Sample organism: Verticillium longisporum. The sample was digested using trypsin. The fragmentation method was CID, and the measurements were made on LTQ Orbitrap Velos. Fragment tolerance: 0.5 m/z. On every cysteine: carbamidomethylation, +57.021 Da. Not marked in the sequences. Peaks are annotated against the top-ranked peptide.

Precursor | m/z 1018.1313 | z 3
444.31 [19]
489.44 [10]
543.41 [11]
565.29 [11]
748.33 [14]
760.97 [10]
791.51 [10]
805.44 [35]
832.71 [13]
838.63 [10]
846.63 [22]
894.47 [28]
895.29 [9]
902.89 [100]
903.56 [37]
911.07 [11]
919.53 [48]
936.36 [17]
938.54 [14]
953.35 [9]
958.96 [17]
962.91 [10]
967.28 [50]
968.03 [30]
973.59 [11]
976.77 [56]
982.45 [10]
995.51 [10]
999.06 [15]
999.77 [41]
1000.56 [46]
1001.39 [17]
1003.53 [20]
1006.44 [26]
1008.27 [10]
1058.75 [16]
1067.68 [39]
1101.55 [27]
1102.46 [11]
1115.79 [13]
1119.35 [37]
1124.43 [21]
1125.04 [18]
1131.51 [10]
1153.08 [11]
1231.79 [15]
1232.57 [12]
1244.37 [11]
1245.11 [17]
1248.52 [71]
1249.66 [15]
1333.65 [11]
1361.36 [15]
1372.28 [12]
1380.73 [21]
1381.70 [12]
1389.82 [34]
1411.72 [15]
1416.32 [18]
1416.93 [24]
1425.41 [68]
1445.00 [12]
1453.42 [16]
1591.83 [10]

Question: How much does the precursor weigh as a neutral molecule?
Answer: 3051.372 Da, calculated as (m/z − 1.00728) × 3.

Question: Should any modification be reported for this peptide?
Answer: Nope.

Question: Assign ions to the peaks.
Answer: y5 (489.44) | y8 (748.33) | y9 (805.44) | y10 (919.53) | y13 (1248.52) | y18^2 (911.07) | y19^2 (976.77) | y21^2 (1131.51) | b5 (565.29) | b7 (791.51) | b8 (938.54) | b9 (1101.55) | b12^2 (760.97) | b14^2 (846.63) | b15^2 (902.89) | b16^2 (967.28) | b18^2 (1067.68) | b19^2 (1124.43) | b20^2 (1153.08) | b25^2 (1389.82) | b26^2 (1425.41) | y11-NH3 (1003.53) | b25-H2O^2 (1380.73) | b26-H2O^2 (1416.32) | b9+i (1102.46) | y13+i (1249.66)

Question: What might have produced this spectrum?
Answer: AHLNEPEFYMQCGNIEVTNGGSDTLAGK
Estimated confidence: 0.99
Next best: none

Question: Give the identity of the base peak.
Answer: m/z 902.89 is due to b15^2, that is, the first 15 residues (AHLNEPEFYMQCGNI), charge 2+.